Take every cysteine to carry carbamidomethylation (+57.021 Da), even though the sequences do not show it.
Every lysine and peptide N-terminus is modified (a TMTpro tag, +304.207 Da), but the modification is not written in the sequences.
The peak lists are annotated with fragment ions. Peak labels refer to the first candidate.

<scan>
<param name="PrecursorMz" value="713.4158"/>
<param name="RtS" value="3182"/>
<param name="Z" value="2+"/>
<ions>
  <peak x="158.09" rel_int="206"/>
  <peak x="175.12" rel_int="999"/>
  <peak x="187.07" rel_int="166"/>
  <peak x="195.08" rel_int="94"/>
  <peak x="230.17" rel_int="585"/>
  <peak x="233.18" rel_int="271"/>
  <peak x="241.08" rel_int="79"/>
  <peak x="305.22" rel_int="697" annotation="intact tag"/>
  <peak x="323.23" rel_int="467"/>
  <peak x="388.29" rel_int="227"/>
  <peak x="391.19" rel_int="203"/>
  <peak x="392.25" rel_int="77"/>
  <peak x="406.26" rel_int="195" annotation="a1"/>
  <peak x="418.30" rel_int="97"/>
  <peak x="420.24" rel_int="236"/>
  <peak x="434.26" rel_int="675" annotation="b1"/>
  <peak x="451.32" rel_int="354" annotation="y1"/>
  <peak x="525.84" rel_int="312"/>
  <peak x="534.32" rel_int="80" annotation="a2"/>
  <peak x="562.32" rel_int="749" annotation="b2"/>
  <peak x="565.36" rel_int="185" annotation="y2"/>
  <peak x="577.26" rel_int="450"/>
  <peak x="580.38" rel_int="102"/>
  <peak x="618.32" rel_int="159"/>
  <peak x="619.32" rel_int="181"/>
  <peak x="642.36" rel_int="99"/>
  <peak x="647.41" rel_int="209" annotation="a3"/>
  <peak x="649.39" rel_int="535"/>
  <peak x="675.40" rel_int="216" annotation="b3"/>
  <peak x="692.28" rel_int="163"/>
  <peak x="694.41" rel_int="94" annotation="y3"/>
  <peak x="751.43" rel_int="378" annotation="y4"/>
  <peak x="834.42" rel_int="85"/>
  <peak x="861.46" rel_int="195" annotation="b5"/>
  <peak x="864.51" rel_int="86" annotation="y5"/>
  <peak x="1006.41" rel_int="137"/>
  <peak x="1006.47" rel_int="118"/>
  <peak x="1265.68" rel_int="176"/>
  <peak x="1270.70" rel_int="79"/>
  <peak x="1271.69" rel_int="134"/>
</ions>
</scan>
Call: EQIGENK
ID confidence: 0.99
Chemical formula: C49[13C]14H106N12[15N]4O20 | Monoisotopic mass: 1424.8120 Da | Precursor mass error: +3.5 ppm | Intensity explained: 39% | Cleavages seen: 6 of 6 | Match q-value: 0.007 | Precursor neutral mass: 1424.817 Da

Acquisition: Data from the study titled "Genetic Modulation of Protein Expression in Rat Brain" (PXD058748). The biological material was derived from Rattus norvegicus. Recorded for this sample: material: whole brain. The protease used was trypsin. The instrument was Orbitrap Fusion, and the fragmentation method was HCD.